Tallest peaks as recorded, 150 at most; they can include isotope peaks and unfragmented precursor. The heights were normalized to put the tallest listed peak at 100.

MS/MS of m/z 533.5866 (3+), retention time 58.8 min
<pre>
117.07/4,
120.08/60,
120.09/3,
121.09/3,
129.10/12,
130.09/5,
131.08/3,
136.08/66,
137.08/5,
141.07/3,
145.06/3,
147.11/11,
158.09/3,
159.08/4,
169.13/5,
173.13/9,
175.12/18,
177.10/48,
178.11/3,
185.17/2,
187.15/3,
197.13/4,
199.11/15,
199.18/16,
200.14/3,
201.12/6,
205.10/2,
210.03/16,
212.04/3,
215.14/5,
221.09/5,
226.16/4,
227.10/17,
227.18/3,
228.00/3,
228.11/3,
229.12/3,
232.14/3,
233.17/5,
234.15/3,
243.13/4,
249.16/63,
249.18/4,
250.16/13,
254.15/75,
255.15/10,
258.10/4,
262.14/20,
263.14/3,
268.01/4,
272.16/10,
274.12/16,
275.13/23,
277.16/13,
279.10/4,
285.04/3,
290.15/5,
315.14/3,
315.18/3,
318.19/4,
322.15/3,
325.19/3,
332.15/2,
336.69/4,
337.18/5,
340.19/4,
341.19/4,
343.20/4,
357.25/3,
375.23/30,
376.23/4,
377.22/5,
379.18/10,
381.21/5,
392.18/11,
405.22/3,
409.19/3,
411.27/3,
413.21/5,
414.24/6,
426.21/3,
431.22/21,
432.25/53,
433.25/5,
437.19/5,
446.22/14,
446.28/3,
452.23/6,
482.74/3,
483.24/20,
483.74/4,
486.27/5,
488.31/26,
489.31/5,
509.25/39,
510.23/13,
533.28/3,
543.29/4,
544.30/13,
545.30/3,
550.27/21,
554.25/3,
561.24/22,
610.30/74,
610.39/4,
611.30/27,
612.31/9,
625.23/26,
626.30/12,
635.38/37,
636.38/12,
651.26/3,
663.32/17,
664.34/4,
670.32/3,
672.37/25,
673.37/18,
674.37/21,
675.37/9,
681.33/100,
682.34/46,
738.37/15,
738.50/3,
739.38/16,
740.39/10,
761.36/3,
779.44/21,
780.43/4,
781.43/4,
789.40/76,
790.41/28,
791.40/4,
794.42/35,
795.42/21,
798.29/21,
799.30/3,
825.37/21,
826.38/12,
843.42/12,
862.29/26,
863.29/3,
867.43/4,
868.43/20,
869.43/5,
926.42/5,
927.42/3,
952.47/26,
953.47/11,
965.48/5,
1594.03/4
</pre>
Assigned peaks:
175.12: y1
322.15: y2
379.18: y3
510.23: y4
825.37: y7
926.42: y8
275.13: b2
332.15: b3
431.22: b4
544.30: b5
337.18: b6^2+
158.09: y1-NH3
315.18: y3-CH4SO
446.22: y4-CH4SO
413.21: b4-H2O
843.42: b8-H2O
545.30: b5 iso1
826.38: y7 iso1
927.42: y8 iso1
Best hit: HHGVIETSLDMGM(ox)R
Reliability: 85%
Alternative assignments: HHGVIETSLDM(ox)GMR (5%)
Modified residues: oxidation on M13
Molecular formula: C65H107N21O22S2
Theoretical neutral mass: 1597.7341 Da
Bonds covered: 10 of 13
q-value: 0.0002
Precursor neutral mass: 1597.738 Da
Order taken from the database: S8-D10
Further peaks fit a co-eluting peptide: GTLLATGGYGR (2+), giving b2 159.08, b3 272.16, y4 452.23, y5 509.25, y6 610.30, y7 681.33, y8 794.42

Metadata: Sample conditions: organism: Helicobacter pylori. Digestion enzyme: trypsin.